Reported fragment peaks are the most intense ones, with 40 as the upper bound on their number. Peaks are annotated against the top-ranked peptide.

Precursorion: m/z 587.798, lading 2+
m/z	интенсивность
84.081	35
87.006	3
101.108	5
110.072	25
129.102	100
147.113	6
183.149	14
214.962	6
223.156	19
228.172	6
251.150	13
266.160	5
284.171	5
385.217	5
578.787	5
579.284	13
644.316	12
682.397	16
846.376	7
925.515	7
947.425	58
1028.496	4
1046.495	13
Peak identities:
mz,ion
84.081,Imm-K-NH3
101.108,a1
110.072,Imm-H
129.102,y1-H2O
147.113,y1
228.172,b2
266.160,y2-H2O
284.171,y2
385.217,y3
578.787,precursor-H2O(2+)
579.284,precursor-NH3(2+)
644.316,y5
846.376,y7
947.425,y8
1028.496,b9
1046.495,y9
Sequences that fit:
1. KVTSDMQTHK (prob. 99%)
Chemical formula: C48H83N15O17S
Calculated mass: 1173.5812 Da
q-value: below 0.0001
Precursor neutral mass: 1173.581 Da

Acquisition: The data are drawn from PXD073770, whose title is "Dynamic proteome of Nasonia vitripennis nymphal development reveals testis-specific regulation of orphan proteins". The origin of the sample is Nasonia vitripennis. The peptides result from digestion with trypsin. Measurements were performed with Q Exactive HF as the instrument.